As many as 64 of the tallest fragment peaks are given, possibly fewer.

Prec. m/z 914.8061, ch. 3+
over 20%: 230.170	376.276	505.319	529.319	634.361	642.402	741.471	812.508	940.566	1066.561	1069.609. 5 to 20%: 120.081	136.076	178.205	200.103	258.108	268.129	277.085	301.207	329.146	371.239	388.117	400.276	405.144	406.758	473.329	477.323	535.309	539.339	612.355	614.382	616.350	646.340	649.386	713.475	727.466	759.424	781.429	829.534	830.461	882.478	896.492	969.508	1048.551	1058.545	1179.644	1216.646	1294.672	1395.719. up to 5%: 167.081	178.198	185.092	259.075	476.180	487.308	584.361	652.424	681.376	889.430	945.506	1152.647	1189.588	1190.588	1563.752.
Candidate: (+229.16)-AVEIVAQEM(+15.99)MTDLPSTFEEK(+229.16) [highly likely, 95%]
Molecular formula: C114[13C]8H198N24[15N]2O40S2
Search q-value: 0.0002
Protein's organism: Mus musculus
Neutral mass: 2741.396 Da
Stretches of unproven order: none
Annotation: F immonium (120.081); PS-H2O internal (167.081); PS internal (185.092); AQ internal (200.103); whole tag (230.170); QE internal (258.108); EM(+15.99)-H2O internal (259.075); EM(+15.99) internal (277.085); b1 (301.207); AQE internal (329.146); y1 (376.276); b2 (400.276); QEM(+15.99) internal (405.144); AQEM(+15.99) internal (476.180); y2-H2O (487.308); y2 (505.319); b3 (529.319); y3-H2O (616.350); y3 (634.361); b4 (642.402); a5 (713.475); b5 (741.471); y4 (781.429); b6 (812.508); y5 (882.478); b7 (940.566); y6 (969.508); y7-H2O (1048.551); y7 (1066.561); b8 (1069.609); b9-CH4SO (1152.647); y8 (1179.644); b9 (1216.646); y9 (1294.672); y10 (1395.719); b12 (1563.752)

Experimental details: The analysed material came from Mus musculus. The sample: run type: fraction series; material: liver; genotype: Hlcs floxed; time: 24 h fasted; tmt mix: eGFP-injected control and iCre-injected Hlcs liver knockout; fraction: 1. Protein digestion was performed with trypsin. For these measurements the instrument was Orbitrap Fusion Lumos and fragmentation was done by HCD.